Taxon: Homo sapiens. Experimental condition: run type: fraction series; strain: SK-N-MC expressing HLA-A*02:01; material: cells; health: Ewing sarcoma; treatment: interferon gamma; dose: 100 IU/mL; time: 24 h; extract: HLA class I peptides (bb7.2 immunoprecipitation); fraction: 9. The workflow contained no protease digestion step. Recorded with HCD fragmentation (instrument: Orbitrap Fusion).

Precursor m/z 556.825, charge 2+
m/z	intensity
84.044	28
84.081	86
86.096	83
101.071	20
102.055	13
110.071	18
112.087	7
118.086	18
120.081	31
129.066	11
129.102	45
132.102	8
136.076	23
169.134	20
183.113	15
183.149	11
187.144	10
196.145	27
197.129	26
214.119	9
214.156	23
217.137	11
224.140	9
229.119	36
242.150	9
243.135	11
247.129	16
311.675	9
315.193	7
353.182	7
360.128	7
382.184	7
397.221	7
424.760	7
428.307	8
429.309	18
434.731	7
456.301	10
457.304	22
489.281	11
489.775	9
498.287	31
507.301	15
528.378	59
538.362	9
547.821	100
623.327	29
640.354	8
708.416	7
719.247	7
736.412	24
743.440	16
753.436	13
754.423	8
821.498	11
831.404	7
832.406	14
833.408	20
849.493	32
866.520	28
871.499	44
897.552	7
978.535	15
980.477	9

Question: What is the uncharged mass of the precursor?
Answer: 1111.635 Da [(m/z − 1.00728) × 2].

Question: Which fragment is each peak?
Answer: 118.086: y1; 247.129: y2; 743.440: y6; 871.499: y7; 242.150: b2; 640.354: b5; 753.436: b6; 866.520: b7; 498.287: b8 2+; 229.119: y2-H2O; 224.140: b2-H2O; 353.182: b3-NH3; 623.327: b5-NH3; 311.675: b5-H2O 2+; 736.412: b6-NH3; 849.493: b7-NH3; 424.760: b7-H2O 2+; 978.535: b8-NH3; 489.281: b8-H2O 2+; 489.775: b8-NH3 2+; 101.071: a1; 214.156: a2; 547.821: precursor-H2O 2+; 243.135: internal IE; 84.044: immonium E-H2O; 86.096: immonium L/I; 102.055: immonium E; 112.087: immonium R-NH3

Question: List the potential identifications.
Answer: QIQNRIIEV [99%]